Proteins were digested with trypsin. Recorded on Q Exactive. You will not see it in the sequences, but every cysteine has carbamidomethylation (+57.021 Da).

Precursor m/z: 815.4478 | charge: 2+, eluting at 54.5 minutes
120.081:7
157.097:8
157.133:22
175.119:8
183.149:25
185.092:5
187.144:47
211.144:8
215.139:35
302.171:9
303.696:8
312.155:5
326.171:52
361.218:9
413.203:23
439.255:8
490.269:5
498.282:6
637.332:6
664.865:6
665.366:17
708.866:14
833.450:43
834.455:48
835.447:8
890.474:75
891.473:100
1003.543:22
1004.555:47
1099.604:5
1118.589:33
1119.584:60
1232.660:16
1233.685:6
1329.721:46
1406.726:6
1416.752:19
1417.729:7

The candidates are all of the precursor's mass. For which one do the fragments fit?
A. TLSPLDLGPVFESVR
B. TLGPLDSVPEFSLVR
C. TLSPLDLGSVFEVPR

A, TLSPLDLGPVFESVR. b and y ions with a match: 10 for A, 2 for B and 8 for C.

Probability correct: 99%
Assigned peaks:
175.12  y1
361.22  y3
490.27  y4
637.33  y5
833.45  y7
890.47  y8
1118.59  y10
664.87  y12 2+
215.14  b2
302.17  b3
187.14  a2
326.17  int(PLD)
413.20  int(SPLD)
439.26  int(PLDL)
120.08  immonium F